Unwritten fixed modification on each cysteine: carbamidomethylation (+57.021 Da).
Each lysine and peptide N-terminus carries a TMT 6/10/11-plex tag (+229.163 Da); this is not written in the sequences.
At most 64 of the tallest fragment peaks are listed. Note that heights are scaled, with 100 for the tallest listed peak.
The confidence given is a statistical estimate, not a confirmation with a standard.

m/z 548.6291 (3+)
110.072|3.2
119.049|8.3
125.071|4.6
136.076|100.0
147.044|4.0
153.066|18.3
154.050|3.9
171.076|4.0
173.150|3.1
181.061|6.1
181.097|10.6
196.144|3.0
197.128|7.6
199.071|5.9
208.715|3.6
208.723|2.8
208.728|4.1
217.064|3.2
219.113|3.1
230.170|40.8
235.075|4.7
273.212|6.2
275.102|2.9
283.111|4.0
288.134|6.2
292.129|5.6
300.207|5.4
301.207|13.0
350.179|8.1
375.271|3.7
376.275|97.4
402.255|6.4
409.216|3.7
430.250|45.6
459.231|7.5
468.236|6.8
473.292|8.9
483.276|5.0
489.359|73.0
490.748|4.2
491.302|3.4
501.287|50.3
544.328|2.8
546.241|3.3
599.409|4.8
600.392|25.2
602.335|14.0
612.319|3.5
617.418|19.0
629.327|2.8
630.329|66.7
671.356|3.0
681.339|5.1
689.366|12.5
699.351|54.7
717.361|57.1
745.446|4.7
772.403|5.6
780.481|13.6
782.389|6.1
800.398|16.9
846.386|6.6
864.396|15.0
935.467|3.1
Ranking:
* AEAESM(ox)YQIK - very high, 99%
Molecular formula: C66[13C]8H120N14[15N]2O23S; Error: +0.8 ppm; Share of listed intensity explained: 80%; Backbone bonds with an ion: 9 of 9; Species: Homo sapiens; Measured neutral mass: 1642.865 Da; Residues whose order the peaks leave open: none
Peak labels:
136.076,immonium Y
376.275,y_1
489.359,y_2
630.329,b_4
717.361,b_5
699.351,b_5-18
501.287,b_3
430.250,b_2
230.170,whole tag
600.392,y_3-17
617.418,y_3
800.398,b_6-64
864.396,b_6
602.335,a_4
780.481,y_4
301.207,b_1
689.366,a_5
473.292,a_3
846.386,b_6-18
402.255,a_2
273.212,a_1
292.129,int YQ
483.276,b_3-18
599.409,y_3-18
235.075,int SM(ox)
612.319,b_4-18
217.064,int SM(ox)-18

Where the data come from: The sample originates from Homo sapiens. The sample: run type: fraction series; material: cells; fraction: 2. Digestion of the proteins employed trypsin. How were the spectra acquired? On Q Exactive HF, using HCD.